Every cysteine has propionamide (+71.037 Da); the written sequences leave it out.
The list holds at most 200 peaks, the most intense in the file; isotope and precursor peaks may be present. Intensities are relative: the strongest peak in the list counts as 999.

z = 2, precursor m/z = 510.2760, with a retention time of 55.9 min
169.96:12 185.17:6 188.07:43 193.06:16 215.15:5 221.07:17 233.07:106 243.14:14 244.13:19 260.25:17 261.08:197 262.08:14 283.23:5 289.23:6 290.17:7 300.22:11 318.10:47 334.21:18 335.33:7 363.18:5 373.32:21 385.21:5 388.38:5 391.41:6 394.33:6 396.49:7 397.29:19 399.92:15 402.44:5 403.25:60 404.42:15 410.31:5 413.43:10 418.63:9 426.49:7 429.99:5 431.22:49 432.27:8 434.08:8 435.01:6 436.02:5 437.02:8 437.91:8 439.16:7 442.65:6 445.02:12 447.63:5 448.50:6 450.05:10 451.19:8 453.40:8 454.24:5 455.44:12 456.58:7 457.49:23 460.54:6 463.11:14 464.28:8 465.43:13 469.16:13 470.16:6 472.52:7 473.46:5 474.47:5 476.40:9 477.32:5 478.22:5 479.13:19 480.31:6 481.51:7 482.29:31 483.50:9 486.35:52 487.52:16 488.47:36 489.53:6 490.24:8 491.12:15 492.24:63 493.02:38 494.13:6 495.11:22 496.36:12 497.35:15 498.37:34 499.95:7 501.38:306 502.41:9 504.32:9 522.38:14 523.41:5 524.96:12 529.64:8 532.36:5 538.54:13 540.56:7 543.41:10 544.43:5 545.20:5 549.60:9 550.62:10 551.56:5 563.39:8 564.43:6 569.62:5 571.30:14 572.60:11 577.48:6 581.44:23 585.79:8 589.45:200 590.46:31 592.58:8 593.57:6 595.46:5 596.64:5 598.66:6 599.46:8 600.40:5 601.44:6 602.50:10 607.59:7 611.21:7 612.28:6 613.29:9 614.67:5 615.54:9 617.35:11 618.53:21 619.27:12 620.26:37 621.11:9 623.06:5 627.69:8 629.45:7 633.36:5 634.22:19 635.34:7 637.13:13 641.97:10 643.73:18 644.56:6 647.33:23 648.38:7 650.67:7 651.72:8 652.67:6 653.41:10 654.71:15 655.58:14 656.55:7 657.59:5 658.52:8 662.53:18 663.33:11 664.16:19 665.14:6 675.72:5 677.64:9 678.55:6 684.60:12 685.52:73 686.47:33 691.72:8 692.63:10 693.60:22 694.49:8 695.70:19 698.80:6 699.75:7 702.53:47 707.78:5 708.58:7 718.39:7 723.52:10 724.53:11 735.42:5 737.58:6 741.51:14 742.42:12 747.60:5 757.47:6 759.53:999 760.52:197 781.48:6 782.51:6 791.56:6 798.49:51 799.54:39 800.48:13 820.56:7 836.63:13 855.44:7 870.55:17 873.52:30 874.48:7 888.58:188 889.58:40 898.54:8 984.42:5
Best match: MEGLTDILK
Estimated probability: 99%
Could also be: n/a
Elemental formula: C44H78N10O15S
Precursor error: +0.6 ppm
Share of listed intensity explained: 54%
Bonds covered: 7 of 8
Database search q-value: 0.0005
Precursor neutral mass: 1018.537 Da
Peaks accounted for: 759.53 (y7) | 501.38 (parent-H2O++) | 589.45 (y5) | 261.08 (b2) | 888.58 (y8) | 233.07 (a2) | 685.52 (y6-NH3) | 403.25 (a4) | 431.22 (b4) | 702.53 (y6) | 318.10 (b3) | 889.58 (y8 isotope) | 488.47 (y4) | 686.47 (y6-NH3 isotope) | 590.46 (y5 isotope) | 873.52 (b8) | 647.33 (b6) | 373.32 (y3) | 432.27 (b4 isotope) | 648.38 (b6 isotope) | 874.48 (b8 isotope) | 489.53 (y4 isotope)

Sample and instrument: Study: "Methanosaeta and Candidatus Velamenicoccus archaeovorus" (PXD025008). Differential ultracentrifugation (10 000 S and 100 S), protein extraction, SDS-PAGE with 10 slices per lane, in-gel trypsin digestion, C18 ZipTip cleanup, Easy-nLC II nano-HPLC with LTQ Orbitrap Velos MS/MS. Experimental condition: run type: fraction series; organism: Methanosaeta and Candidatus Velamenicoccus archaeovorus (enrichment culture); material: cells; medium: methanogenic medium with limonene as carbon source; fraction: gel slice 10. Cleavage enzyme: trypsin. Instrument and fragmentation method: LTQ Orbitrap Velos, CID. Fragments were measured at unit resolution, so match them within 0.5 m/z.